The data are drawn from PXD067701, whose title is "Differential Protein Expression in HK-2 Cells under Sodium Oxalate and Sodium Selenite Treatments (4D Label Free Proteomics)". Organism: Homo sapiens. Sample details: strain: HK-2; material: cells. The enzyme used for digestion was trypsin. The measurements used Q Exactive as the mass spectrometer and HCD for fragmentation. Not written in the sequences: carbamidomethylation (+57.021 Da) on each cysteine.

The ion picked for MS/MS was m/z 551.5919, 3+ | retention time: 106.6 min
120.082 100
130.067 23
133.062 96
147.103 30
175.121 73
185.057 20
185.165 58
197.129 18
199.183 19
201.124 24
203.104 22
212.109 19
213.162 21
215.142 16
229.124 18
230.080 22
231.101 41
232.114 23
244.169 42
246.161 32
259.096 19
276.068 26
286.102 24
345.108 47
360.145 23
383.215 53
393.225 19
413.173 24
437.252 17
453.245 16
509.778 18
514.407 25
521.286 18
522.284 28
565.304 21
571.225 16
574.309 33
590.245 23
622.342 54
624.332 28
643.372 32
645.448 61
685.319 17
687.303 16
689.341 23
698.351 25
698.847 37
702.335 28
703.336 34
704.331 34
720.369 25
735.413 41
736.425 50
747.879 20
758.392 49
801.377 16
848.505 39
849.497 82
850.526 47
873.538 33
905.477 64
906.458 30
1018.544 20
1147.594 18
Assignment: DCTEELFDFLHAR (99%)
Modified residues: only the fixed ones | Elemental formula: C72H105N19O24S | Theoretical neutral mass: 1651.7301 Da | Precursor error: +14.4 ppm | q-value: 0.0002 | Organism: Homo sapiens | Residues whose order the peaks leave open: D1-C2, T3-E4, F9-L10
Ions assigned: Imm-F 120.082; y1 175.121; y2 246.161; b2 276.068; internal-TEE 360.145; y3 383.215; y7++ 453.245; y8++ 509.778; y9-H2O++ 565.304; y9++ 574.309; y5 643.372; y11++ 689.341; y6 758.392; y7 905.477; y8 1018.544; y9 1147.594